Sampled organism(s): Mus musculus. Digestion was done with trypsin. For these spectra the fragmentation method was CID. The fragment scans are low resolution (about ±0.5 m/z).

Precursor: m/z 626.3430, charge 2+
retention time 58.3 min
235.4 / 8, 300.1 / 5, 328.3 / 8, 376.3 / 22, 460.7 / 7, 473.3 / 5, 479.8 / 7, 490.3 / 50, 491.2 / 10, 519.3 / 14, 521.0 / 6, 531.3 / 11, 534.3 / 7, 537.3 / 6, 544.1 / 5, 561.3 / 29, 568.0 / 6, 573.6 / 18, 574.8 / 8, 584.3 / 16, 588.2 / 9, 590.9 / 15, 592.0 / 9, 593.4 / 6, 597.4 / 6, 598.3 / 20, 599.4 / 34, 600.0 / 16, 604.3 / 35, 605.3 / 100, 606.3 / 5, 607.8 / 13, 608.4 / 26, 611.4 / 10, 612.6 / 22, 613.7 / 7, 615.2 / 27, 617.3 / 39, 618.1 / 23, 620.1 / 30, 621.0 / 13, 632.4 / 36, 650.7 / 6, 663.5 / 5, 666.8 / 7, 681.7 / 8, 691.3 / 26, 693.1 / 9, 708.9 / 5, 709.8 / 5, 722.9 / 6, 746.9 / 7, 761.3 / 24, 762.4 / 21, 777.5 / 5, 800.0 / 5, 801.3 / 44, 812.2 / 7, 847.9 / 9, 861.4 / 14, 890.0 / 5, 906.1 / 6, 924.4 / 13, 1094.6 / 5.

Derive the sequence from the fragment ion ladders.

The precursor at m/z 626.3430, charge 2+, has a neutral mass of 1250.671 Da.

Series: y; read from: C-terminus; start: water plus a proton (19.018):
y1 376.3: +357.3 = K(+229.16)
y2 490.3: +114.0 = N
y3 561.3: +71.0 = A
y4 632.4: +71.1 = A
y5 761.3: +128.9 = E
y6 924.4: +163.1 = Y
Gap from the last y ion to MH+: 327.3 = an unresolved gap

b fragments, read from the N-terminus, starting with one proton (1.007):
b? 328.3: +327.3 = an unresolved gap
b? 620.1: +291.8 = possibly E + Y
b? 691.3: +71.2 = A
Subtract the last b ion from the whole peptide (MH+, less water): 542.4 = an unresolved gap

That gives <gap 327.3>YEAANK[TMT6plex]; these steps do not settle the rest.

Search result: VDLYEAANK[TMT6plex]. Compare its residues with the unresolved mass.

- VDL: calculated 327.179, observed 327.3
Calculated mass 1250.671 Da; observed 1250.671 Da.

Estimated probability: 99%
Ions assigned: y2 = 490.3 | parent-H2O^2+ = 617.3 | y4 = 632.4 | b5 = 620.1 | y3 = 561.3 | b6 = 691.3 | y5 = 761.3 | y1 = 376.3 | y7^2+ = 519.3 | b5 M+1 = 621.0 | y6 = 924.4 | b3 = 328.3 | a3 = 300.1